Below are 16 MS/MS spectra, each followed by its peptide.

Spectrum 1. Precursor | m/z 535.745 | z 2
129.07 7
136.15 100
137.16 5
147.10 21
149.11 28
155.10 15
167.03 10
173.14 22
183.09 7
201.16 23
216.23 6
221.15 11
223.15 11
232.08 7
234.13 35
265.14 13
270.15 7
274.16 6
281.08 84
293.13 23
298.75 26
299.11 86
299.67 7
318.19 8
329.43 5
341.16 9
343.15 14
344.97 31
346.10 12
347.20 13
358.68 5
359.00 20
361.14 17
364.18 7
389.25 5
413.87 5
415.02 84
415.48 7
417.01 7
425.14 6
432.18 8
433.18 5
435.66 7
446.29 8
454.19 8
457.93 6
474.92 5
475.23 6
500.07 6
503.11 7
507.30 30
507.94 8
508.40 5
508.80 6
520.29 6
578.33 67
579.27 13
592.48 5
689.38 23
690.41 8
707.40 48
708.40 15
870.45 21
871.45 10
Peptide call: EAYEAC(+57.02)ISK
Probability correct: 99%
Cleavages seen: 7 of 8
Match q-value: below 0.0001
Order not fixed by the main ion series: E1-A2
Matched peaks: {"Imm-Y": 136.15, "y5": 578.33, "y6": 707.40, "y2": 234.13, "y4": 507.30, "y6-H2O": 689.38, "b2": 201.16, "a2": 173.14, "y1": 147.10, "y7": 870.45, "y6 isotope": 708.40, "y5 isotope": 579.27, "y3": 347.20, "y7 isotope": 871.45, "b2-H2O": 183.09, "y1-H2O": 129.07, "b3": 364.18, "b4-H2O": 475.23, "y2-H2O": 216.23}

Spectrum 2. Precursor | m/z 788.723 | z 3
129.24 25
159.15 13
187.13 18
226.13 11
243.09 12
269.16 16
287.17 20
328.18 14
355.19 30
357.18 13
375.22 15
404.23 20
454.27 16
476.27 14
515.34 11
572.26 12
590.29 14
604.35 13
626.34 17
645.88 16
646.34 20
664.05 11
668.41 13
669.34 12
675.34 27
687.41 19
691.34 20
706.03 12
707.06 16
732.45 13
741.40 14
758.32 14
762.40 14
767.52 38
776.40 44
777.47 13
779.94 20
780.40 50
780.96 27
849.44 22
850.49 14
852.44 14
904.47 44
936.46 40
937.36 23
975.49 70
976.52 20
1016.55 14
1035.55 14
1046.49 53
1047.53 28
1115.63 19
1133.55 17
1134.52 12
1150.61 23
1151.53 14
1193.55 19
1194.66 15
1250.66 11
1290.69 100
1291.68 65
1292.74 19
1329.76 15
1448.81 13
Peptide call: VSTSASEPEKVVDVSSATNTNKN
Probability correct: 99%
Cleavages seen: 11 of 22
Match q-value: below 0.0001
Order not fixed by the main ion series: V1-S2, T3-K10, T20-N23
Matched peaks: {"y9": 936.46, "y13++": 675.34, "y11": 1150.61, "y9 isotope": 937.36, "y8": 849.44, "y6": 691.34, "b11": 1115.63, "b2": 187.13, "b13": 1329.76, "y3 or b4": 375.22, "y7": 762.40, "y11 isotope": 1151.53, "y5": 590.29, "b8-H2O": 741.40, "y4": 476.27, "b15++": 758.32, "b10": 1016.55, "y8 isotope": 850.49, "y10": 1035.55, "a2": 159.15, "b4-H2O or y3-H2O": 357.18, "b14-H2O++": 706.03, "y5-H2O": 572.26, "y2-H2O": 243.09, "b6-H2O": 515.34}

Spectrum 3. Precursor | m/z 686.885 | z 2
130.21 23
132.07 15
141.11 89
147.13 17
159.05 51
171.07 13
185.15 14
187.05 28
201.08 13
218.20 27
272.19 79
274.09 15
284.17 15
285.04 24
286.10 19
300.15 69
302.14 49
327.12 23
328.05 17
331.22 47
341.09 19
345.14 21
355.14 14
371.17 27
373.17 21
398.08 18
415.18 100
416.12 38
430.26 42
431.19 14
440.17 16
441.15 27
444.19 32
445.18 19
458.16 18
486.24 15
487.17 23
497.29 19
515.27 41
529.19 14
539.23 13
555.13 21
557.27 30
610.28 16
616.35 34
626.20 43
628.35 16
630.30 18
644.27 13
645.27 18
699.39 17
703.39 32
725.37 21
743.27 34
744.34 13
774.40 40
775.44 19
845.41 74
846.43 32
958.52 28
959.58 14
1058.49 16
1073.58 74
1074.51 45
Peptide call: IWDIAASWVIAK
Probability correct: 99%
Cleavages seen: 11 of 11
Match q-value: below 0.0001
Order not fixed by the main ion series: none
Matched peaks: {"b3": 415.18, "a2": 272.19, "y8": 845.41, "y10": 1073.58, "b2": 300.15, "Imm-W": 159.05, "y3": 331.22, "y10 isotope": 1074.51, "y4": 430.26, "y7": 774.40, "b3 isotope": 416.12, "y5": 616.35, "y8 isotope": 846.43, "y6": 703.39, "y9": 958.52, "y2": 218.20, "y7 isotope": 775.44, "y11++": 630.30, "y1": 147.13, "y9 isotope": 959.58, "y4 isotope": 431.19, "y2-NH3": 201.08}

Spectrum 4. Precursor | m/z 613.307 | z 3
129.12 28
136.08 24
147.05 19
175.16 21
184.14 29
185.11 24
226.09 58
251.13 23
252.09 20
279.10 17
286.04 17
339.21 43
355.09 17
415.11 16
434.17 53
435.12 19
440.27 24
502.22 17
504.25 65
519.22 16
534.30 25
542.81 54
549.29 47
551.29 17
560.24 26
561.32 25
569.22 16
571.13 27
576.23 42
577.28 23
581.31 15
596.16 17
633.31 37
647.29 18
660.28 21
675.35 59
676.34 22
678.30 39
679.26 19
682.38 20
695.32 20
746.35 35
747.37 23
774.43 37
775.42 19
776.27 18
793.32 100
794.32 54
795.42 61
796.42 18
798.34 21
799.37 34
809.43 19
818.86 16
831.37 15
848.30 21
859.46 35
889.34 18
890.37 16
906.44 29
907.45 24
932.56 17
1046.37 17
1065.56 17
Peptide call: KYGAGVVVGTIDEDGMAR
Probability correct: 99%
Cleavages seen: 10 of 17
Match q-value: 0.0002
Order not fixed by the main ion series: K1-V6, G15-A17
Matched peaks: {"y7": 793.32, "y9++": 504.25, "b7": 675.35, "y7 isotope": 794.32, "y4": 434.17, "y5": 549.29, "b6": 576.23, "y6": 678.30, "b8": 774.43, "y8": 906.44, "Imm-Y": 136.08, "b7 isotope": 676.34, "y1": 175.16, "y6-H2O": 660.28, "y6 isotope": 679.26, "y4 isotope": 435.12, "b8 isotope": 775.42, "y8-NH3": 889.34, "b10": 932.56, "b12++": 581.31, "b9": 831.37}

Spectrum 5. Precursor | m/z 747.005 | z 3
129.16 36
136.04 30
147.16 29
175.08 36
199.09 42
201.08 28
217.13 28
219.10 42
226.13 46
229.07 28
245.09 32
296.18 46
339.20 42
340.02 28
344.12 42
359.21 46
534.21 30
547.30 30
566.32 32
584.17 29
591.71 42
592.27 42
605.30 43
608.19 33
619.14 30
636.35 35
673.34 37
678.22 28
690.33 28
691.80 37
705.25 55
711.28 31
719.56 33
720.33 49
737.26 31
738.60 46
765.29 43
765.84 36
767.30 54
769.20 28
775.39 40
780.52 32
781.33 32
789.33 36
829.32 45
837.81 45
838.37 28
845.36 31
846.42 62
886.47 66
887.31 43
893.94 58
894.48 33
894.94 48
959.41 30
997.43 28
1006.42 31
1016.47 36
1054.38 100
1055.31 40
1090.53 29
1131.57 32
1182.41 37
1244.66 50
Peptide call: (-17.03)-QAALDEVFAEKGDDMNYPSR
Probability correct: 90%
Cleavages seen: 9 of 19
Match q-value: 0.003
Order not fixed by the main ion series: Q1-V7, A9-E10, N16-Y17, P18-S19
Matched peaks: {"y9": 1054.38, "y6": 767.30, "a3": 226.13, "y3": 359.21, "y13++": 765.29, "y10++": 591.71, "y9 isotope": 1055.31, "y12++": 691.80, "y10": 1182.41, "y1": 175.08, "y5": 636.35, "b14++": 737.26, "Imm-Y": 136.04, "b11-H2O++": 584.17, "y8": 997.43}

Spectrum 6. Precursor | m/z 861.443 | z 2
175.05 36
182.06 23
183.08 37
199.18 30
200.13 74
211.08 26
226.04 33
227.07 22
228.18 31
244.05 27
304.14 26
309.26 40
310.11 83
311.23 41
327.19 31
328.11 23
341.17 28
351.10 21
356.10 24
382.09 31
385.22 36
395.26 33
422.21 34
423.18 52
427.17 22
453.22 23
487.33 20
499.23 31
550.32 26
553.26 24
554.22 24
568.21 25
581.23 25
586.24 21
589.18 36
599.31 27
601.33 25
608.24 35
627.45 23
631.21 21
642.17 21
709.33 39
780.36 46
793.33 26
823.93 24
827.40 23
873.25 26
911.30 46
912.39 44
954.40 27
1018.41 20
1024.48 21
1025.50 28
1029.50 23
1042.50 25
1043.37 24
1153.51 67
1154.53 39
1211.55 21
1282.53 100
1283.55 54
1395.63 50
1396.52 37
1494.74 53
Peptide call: QVVIEELMAYLEER
Probability correct: 99%
Cleavages seen: 10 of 13
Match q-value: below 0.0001
Order not fixed by the main ion series: Q1-V2, Y10-E12
Matched peaks: {"y10": 1282.53, "b3-NH3": 310.11, "a2": 200.13, "y9": 1153.51, "y10 isotope": 1283.55, "y12": 1494.74, "b4-NH3": 423.18, "y11": 1395.63, "y6": 780.36, "y7": 911.30, "y5": 709.33, "y9 isotope": 1154.53, "y11 isotope": 1396.52, "y1": 175.05, "b4-H2O": 422.21, "b3": 327.19, "b2": 228.18, "b2-NH3": 211.08, "b7-H2O": 793.33, "y2": 304.14, "y9-H2O++": 568.21, "y8": 1024.48}

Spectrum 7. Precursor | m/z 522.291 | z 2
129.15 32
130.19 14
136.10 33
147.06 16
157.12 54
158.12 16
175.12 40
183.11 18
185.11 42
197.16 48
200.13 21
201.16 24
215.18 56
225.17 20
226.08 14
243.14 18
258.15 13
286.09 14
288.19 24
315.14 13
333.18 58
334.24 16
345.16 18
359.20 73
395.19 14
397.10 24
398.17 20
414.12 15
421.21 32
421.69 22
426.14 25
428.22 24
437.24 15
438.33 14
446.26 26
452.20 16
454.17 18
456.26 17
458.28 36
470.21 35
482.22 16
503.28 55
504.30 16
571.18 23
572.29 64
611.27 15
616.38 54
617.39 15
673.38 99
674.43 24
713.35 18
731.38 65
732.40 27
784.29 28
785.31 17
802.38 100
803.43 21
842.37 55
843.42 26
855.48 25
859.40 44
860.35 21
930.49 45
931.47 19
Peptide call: LAQDLGIGEK
Probability correct: 99%
Cleavages seen: 8 of 9
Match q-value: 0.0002
Order not fixed by the main ion series: G8-E9
Matched peaks: {"y7": 731.38, "y3": 333.18, "y5": 503.28, "a2": 157.12, "y6": 616.38, "y9": 930.49, "y8": 859.40, "b2": 185.11, "y1-H2O": 129.15, "y7 isotope": 732.40, "y4": 446.26, "b4": 428.22, "y8 isotope": 860.35, "y9 isotope": 931.47, "y7-H2O": 713.35, "y5 isotope": 504.30, "y1": 147.06, "y6 isotope": 617.39, "y2-H2O": 258.15, "y3-H2O": 315.14}

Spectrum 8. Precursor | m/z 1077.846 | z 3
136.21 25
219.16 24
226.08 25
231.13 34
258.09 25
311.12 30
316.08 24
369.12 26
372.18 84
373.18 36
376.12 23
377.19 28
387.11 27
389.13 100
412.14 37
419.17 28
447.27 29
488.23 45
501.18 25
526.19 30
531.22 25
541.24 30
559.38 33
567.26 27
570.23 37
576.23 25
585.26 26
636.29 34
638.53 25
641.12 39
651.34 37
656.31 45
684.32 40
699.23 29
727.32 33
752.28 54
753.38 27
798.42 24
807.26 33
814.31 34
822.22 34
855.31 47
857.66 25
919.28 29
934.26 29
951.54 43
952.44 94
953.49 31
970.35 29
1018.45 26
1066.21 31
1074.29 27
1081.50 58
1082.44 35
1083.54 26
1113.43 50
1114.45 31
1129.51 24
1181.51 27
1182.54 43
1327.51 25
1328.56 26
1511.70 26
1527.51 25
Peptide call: ATIPTTSPTVNAEDIETYM(+15.99)VEAETYVNQK
Probability correct: 90%
Cleavages seen: 10 of 28
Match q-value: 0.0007
Order not fixed by the main ion series: A1-T6, S7-T9, V10-I15, E16-Y18, M19-V20, A22-E23, N27-K29
Matched peaks: {"y3": 389.13, "y8": 952.44, "y3-NH3": 372.18, "y9": 1081.50, "y6": 752.28, "y4": 488.23, "y5": 651.34, "y9 isotope": 1082.44, "y8 isotope": 953.49, "y9++": 541.24, "y6++": 377.19, "y20++": 1181.51, "b6-H2O": 567.26, "y6 isotope": 753.38, "b6": 585.26, "b15": 1511.70, "y11 isotope": 1328.56, "y2-NH3 or a3": 258.09, "Imm-Y": 136.21, "y11": 1327.51}

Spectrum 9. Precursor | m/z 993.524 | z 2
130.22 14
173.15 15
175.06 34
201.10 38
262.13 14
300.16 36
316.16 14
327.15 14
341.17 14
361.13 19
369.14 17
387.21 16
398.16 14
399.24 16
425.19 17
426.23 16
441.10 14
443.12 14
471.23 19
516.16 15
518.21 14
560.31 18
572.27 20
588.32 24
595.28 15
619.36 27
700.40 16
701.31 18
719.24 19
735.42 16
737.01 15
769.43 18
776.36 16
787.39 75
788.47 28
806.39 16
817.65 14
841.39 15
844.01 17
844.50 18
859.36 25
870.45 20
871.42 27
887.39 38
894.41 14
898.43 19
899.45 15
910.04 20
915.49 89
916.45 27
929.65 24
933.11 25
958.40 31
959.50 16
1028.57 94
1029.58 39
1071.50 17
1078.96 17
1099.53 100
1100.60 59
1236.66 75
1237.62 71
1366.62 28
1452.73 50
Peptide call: SLVSFSEHALQSGAAALAAR
Probability correct: 99%
Cleavages seen: 12 of 19
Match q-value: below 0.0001
Order not fixed by the main ion series: S1-L2, S6-E7, G13-A14, A15-A19
Matched peaks: {"y12": 1099.53, "y11": 1028.57, "y10": 915.49, "y13": 1236.66, "y9": 787.39, "y13 isotope": 1237.62, "y12 isotope": 1100.60, "y15": 1452.73, "y11 isotope": 1029.58, "b8": 887.39, "b2": 201.10, "b3": 300.16, "y1": 175.06, "b9": 958.40, "y9 isotope": 788.47, "y10 isotope": 916.45, "a8": 859.36, "y6": 572.27, "y10-NH3": 898.43, "y9-H2O": 769.43, "y17++": 844.01, "b4-H2O": 369.14, "b10": 1071.50, "y8": 700.40, "b4": 387.21, "b9 isotope": 959.50, "a2": 173.15, "b5-H2O": 516.16}

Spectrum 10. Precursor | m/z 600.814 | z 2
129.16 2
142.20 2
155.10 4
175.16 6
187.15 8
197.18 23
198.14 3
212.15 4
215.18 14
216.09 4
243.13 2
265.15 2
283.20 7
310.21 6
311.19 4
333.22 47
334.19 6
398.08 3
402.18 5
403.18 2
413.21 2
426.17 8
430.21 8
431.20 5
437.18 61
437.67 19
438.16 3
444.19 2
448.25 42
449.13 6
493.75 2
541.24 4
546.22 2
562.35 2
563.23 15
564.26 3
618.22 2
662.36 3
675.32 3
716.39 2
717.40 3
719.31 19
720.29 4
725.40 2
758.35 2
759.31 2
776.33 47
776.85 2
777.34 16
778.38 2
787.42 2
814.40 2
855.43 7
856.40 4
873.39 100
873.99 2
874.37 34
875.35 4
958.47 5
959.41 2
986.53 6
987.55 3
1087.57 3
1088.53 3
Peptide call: VDINNQEIQK
Probability correct: 85%
Cleavages seen: 2 of 9
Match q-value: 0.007
Order not fixed by the main ion series: V1-D2, N4-K10
Matched peaks: {"y7": 873.39, "y7++": 437.18, "b2-H2O": 197.18, "b2": 215.18, "a2": 187.15, "y7-H2O": 855.43, "b3-H2O": 310.21, "y8": 986.53, "y8 isotope": 987.55, "y8++": 493.75}

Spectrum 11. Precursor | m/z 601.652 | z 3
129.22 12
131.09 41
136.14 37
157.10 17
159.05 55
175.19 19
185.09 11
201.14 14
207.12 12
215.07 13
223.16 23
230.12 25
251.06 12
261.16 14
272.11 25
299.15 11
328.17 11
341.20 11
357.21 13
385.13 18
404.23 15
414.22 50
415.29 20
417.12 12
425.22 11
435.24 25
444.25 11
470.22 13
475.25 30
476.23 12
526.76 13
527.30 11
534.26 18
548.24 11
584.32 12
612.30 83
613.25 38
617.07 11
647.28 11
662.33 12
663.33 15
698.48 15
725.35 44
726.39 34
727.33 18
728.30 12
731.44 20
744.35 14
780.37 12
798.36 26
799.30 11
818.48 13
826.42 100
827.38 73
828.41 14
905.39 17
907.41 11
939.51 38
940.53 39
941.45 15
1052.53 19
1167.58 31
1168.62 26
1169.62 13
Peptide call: SAASYGVDLLTIHATAGR
Probability correct: 99%
Cleavages seen: 13 of 17
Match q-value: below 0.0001
Order not fixed by the main ion series: S1-A2, G6-V7, T15-G17
Matched peaks: {"y8": 826.42, "y6": 612.30, "b2": 159.05, "y8++": 414.22, "y7": 725.35, "a2": 131.09, "y6 isotope": 613.25, "y9": 939.51, "Imm-Y": 136.14, "y11": 1167.58, "y5": 475.25, "y11 isotope": 1168.62, "b3": 230.12, "y1": 175.19, "y10": 1052.53, "y1-H2O": 157.10, "y4": 404.23, "y14++": 744.35, "y2-NH3": 215.07, "y9++": 470.22, "y10++": 526.76, "y13++": 662.33, "y5 isotope": 476.23, "y11++": 584.32, "b4-H2O": 299.15}

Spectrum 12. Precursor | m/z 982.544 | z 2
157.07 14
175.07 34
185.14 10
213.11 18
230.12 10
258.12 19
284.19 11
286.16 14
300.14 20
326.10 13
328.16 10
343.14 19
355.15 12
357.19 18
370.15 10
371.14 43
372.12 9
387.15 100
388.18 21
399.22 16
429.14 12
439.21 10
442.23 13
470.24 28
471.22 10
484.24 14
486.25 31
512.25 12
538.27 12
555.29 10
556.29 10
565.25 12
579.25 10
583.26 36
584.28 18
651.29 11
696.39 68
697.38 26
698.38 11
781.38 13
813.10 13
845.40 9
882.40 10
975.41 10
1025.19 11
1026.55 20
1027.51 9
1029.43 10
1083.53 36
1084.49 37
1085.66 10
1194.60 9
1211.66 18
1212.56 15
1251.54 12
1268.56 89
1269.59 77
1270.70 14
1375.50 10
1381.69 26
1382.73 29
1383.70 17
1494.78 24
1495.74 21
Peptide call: ADAIVLLGQGTTQPIVPDR
Probability correct: 99%
Cleavages seen: 11 of 18
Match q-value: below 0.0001
Order not fixed by the main ion series: A1-A3, T11-I15, P17-D18
Matched peaks: {"y3": 387.15, "y12": 1268.56, "y12 isotope": 1269.59, "y6 or b7": 696.39, "b4": 371.14, "y10": 1083.53, "b6": 583.26, "y1": 175.07, "y4": 486.25, "b5": 470.24, "y13": 1381.69, "y14": 1494.78, "y3 isotope": 388.18, "y14 isotope": 1495.74, "y9": 1026.55, "b3": 258.12, "a4": 343.14, "b6 isotope": 584.28, "y11": 1211.66, "y11 isotope": 1212.56, "y1-H2O": 157.07, "a5": 442.23, "b6-H2O": 565.25, "y12-NH3 or b13-NH3": 1251.54, "a3": 230.12, "y3-NH3": 370.15, "b5 isotope": 471.22, "a6": 555.29, "b4 isotope": 372.12, "y9 isotope": 1027.51, "y11-NH3": 1194.60}

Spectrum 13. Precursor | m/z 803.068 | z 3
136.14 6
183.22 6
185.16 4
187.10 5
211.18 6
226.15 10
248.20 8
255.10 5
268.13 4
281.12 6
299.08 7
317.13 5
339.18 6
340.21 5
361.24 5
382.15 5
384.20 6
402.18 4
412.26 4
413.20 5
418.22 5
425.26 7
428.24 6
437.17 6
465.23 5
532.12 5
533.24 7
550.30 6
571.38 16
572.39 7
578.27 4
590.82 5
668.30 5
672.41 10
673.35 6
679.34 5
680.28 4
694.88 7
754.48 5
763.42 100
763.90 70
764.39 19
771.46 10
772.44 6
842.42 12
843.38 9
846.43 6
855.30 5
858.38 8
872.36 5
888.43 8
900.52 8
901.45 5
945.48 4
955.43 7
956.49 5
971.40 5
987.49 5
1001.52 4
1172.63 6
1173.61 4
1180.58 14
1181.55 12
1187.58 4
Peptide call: QGQSSAQQGLELPQIYFNAAEK
Probability correct: 90%
Cleavages seen: 7 of 21
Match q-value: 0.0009
Order not fixed by the main ion series: Q1-G9, L10-L12, P13-Q14, A19-K22
Matched peaks: {"y10": 1180.58, "y7": 842.42, "y10 isotope": 1181.55, "y8": 955.43, "b4-NH3": 384.20, "Imm-Y": 136.14, "y5": 532.12, "b9-NH3": 855.30, "y6": 679.34, "y4": 418.22, "b9": 872.36, "y8 isotope": 956.49}

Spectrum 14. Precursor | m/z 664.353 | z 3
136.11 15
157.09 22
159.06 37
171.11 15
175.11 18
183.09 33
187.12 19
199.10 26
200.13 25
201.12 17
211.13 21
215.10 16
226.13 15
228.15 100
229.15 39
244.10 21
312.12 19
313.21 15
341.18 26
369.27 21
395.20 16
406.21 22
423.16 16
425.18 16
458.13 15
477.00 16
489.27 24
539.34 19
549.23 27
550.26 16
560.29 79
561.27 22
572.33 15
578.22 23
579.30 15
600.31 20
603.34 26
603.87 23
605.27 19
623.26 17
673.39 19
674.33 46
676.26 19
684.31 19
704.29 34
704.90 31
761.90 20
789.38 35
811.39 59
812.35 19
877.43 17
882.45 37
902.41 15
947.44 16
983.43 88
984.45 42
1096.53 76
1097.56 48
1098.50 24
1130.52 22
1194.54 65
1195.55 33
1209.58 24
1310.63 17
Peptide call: LNIENPTILTAHASFHGR
Probability correct: 99%
Cleavages seen: 14 of 17
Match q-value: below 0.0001
Order not fixed by the main ion series: L1-N2, S14-F15, H16-G17
Matched peaks: {"b2": 228.15, "y9": 983.43, "y10": 1096.53, "y7": 811.39, "y10 isotope": 1097.56, "y6": 674.33, "y9 isotope": 984.45, "y8": 882.45, "y13++": 704.29, "y10++": 549.23, "b3": 341.18, "y5": 603.34, "y11": 1209.58, "y1-H2O": 157.09, "y7++": 406.21, "b2-NH3": 211.13, "y3": 369.27, "y14++": 761.90, "y11++": 605.27, "y7 isotope": 812.35, "y1": 175.11, "y12": 1310.63, "b8-H2O": 877.43, "y2-NH3": 215.10}

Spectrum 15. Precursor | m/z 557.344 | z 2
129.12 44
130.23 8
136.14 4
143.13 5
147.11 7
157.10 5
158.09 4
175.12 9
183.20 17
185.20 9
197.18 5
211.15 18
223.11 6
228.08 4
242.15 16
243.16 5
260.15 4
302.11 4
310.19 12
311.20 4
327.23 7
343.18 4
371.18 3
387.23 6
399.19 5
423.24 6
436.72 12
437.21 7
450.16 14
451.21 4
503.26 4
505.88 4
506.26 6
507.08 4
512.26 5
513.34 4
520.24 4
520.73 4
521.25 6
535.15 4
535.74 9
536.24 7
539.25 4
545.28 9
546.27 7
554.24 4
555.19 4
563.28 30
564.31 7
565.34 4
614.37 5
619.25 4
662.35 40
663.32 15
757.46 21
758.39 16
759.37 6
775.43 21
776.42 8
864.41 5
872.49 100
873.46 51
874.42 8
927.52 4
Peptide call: KIPLVLMSGR
Probability correct: 99%
Cleavages seen: 6 of 9
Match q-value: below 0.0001
Order not fixed by the main ion series: K1-I2, M7-G9
Matched peaks: {"y8": 872.49, "y8 isotope": 873.46, "y6": 662.35, "y5": 563.28, "y7": 775.43, "y7-H2O": 757.46, "b2": 242.15, "y6 isotope": 663.32, "y4": 450.16, "y8++": 436.72, "y1": 175.12, "y5-H2O": 545.28, "y7 isotope": 776.42, "y5 isotope": 564.31, "y1-H2O": 157.10, "y3-NH3": 302.11, "y4 isotope": 451.21}

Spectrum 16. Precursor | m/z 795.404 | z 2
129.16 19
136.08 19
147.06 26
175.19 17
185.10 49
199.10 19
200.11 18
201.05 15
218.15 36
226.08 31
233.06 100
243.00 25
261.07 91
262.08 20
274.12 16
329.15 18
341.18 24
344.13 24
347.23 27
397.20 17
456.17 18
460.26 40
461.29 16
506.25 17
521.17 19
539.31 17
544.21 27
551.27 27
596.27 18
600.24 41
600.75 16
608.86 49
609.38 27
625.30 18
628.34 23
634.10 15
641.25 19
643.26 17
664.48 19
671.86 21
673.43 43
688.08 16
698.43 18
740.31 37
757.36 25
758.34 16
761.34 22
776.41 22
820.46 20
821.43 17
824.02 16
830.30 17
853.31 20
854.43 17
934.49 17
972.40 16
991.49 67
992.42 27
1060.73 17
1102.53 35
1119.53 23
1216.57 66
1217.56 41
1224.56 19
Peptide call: EMLPQGNFNVLEAK
Probability correct: 99%
Cleavages seen: 11 of 13
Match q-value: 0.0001
Order not fixed by the main ion series: E1-M2, N9-V10
Matched peaks: {"a2": 233.06, "b2": 261.07, "y9": 991.49, "y11": 1216.57, "y11++": 608.86, "y6": 673.43, "y11 isotope": 1217.56, "y4": 460.26, "y2": 218.15, "y10-NH3 or a10": 1102.53, "y9 isotope": 992.42, "y3": 347.23, "y1": 147.06, "b2-H2O": 243.00, "y10": 1119.53, "a6": 628.34, "y7": 820.46, "y1-H2O": 129.16, "y3-H2O": 329.15, "y8": 934.49, "y4 isotope": 461.29}

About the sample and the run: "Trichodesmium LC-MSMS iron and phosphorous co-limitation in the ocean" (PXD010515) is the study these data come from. Organism: Trichodesmium erythraeum IMS101. Experimental condition: strain: IMS101. The peptides come from proteins digested with trypsin. The instrument used was Orbitrap Fusion. Fragment masses are of low resolution, good to about 0.5 m/z.